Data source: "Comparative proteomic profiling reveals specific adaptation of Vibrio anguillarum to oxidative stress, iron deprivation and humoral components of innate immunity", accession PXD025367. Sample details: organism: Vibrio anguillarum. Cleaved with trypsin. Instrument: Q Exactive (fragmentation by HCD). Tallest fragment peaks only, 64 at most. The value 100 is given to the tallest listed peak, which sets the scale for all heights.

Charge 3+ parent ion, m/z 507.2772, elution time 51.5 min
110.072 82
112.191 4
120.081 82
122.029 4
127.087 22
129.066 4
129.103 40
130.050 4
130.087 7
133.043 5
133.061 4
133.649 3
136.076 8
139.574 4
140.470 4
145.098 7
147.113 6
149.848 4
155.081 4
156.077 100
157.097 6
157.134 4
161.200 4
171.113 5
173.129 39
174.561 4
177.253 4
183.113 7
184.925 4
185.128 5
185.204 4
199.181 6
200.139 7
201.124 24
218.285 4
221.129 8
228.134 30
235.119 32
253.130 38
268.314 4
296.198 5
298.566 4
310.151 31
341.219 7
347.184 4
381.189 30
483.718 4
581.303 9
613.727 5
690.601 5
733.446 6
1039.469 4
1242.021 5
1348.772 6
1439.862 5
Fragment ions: {"156.077": "y1", "253.130": "y2", "310.151": "y3", "381.189": "y4", "581.303": "y6", "228.134": "b2", "341.219": "b3", "235.119": "y2-H2O", "200.139": "a2", "127.087": "int. GP-CO", "129.066": "int. AG", "155.081": "int. GP", "157.134": "int. LA-CO", "173.129": "int. LS-CO", "183.113": "int. LS-H2O", "185.128": "int. LA", "201.124": "int. LS", "110.072": "imm. H"}
Proposed sequence: INIQDEILSLAGPH
Confidence in the match: 99%
Error: +3.7 ppm | Explained intensity: 62% | Termini: one end was not made by the enzyme | Residues whose order the peaks leave open: I1-N2, Q4-L8, S9-L10